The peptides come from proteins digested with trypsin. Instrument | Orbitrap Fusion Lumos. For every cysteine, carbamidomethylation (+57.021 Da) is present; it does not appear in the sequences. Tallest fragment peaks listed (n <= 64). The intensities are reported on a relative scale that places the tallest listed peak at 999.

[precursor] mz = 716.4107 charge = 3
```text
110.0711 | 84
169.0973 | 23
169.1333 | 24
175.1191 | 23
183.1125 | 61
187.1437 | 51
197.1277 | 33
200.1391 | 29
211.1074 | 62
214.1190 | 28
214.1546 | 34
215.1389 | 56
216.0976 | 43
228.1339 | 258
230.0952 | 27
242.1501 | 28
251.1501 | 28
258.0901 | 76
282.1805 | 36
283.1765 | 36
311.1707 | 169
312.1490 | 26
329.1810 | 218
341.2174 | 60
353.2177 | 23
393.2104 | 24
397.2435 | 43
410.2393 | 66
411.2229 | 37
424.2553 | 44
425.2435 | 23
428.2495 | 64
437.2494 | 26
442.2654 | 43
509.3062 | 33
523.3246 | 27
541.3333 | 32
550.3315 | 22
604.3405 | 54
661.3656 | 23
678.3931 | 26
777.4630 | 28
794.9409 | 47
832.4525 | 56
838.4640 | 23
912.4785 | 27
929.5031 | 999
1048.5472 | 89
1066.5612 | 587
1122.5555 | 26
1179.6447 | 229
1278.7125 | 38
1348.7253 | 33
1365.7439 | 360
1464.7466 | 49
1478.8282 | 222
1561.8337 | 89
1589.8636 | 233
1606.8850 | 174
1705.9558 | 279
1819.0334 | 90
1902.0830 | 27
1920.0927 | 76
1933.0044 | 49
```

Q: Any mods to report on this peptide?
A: Nope.

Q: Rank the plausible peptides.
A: LNTLVQISVIHPVEQSLTR
Match probability: 0.99

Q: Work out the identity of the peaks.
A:
- 175.1191: y1 +R
- 604.3405: y5
- 832.4525: y7 +VE
- 929.5031: y8 +P
- 1066.5612: y9 +H
- 1179.6447: y10 +I
- 1278.7125: y11 +V
- 1365.7439: y12 +S
- 1478.8282: y13 +I
- 1606.8850: y14 +Q
- 1705.9558: y15 +V
- 1819.0334: y16 +L
- 1920.0927: y17 +T
- 228.1339: b2 +LN
- 329.1810: b3 +T
- 442.2654: b4 +L
- 541.3333: b5 +V
- 912.4785: y8-NH3
- 1048.5472: y9-H2O
- 1348.7253: y12-NH3
- 1589.8636: y14-NH3
- 794.9409: y14-H2O++
- 1902.0830: y17-H2O
- 211.1074: b2-NH3
- 311.1707: b3-H2O
- 424.2553: b4-H2O
- 523.3246: b5-H2O
- 200.1391: a2
- 169.1333: int(PV-CO)
- 187.1437: int(TL-CO)
- 197.1277: int(PV)
- 214.1546: int(QI-CO)
- 215.1389: int(TL)
- 216.0976: int(NT)
- 242.1501: int(QI)
- 251.1501: int(IH)
- 341.2174: int(LVQ)
- 428.2495: int(NTLV)
- 437.2494: int(SVIH)
- 110.0711: imm. H

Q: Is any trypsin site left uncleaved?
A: None.

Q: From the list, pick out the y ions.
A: y1, y5, y7, y8, y9, y10, y11, y12, y13, y14, y15, y16 and y17.

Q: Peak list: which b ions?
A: b2, b3, b4 and b5.